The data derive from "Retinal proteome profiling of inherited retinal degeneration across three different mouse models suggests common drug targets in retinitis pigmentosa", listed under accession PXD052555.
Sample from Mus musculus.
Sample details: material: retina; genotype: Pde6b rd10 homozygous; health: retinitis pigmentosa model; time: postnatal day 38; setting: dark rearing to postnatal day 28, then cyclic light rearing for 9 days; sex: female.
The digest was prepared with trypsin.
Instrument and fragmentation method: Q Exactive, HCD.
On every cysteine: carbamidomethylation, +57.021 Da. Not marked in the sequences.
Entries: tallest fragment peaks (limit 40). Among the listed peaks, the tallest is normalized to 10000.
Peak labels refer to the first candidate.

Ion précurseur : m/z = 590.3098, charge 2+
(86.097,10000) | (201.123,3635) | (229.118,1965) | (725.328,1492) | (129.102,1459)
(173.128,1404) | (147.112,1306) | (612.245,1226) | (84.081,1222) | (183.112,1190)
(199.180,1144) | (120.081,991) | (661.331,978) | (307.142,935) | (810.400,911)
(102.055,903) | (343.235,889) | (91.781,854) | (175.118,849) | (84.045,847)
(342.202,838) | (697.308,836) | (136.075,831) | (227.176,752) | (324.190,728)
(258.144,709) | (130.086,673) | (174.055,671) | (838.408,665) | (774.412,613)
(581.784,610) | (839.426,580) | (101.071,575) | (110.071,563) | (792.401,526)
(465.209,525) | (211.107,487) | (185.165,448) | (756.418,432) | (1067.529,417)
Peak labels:
mz,ion
147.11,y1
307.14,y2
465.21,y4
612.25,y5
725.33,y6
838.41,y7
229.12,b2
342.20,b3
129.10,y1-H2O
130.09,y1-NH3
661.33,y6-CH4SO
774.41,y7-CH4SO
211.11,b2-H2O
324.19,b3-H2O
102.06,a1
201.12,a2
199.18,int. LL-CO
227.18,int. LL
84.05,imm. E-H2O
84.08,imm. K-NH3
86.10,imm. L/I
Matches:
#1 EVLLLM(ox)SACK | 99%
Mods: oxidation on M6
Chemical formula: C50H90N12O16S2
Monoisotopic mass: 1178.6039 Da
Precursor mass error: +1.0 ppm
Intensity explained: 69%
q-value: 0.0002
From protein: Synaptoporin (Synpr, Q8BGN8)
Taxon: Mus musculus
Neutral mass: 1178.605 Da